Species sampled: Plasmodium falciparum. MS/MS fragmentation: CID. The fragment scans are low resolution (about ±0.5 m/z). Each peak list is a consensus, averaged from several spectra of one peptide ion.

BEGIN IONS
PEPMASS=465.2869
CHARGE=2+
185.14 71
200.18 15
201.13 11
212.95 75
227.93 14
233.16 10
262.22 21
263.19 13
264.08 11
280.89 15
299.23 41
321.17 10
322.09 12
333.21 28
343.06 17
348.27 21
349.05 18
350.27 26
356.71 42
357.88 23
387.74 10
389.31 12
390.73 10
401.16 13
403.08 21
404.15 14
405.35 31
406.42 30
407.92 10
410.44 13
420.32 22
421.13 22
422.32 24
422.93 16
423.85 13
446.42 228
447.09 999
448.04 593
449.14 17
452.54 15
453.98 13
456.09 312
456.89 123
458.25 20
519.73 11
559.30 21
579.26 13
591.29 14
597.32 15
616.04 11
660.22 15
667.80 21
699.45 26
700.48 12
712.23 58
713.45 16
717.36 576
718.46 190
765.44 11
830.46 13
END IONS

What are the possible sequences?
VLGTILGEK (99%)

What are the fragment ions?
a2 = 185.14; b2 = 212.95; y3 = 333.21; y4 = 446.42; prec-H2O^2 = 456.09; y5 = 559.30; y7-H2O = 699.45; y7-H2O M+1 = 700.48; y7 = 717.36; y7 M+1 = 718.46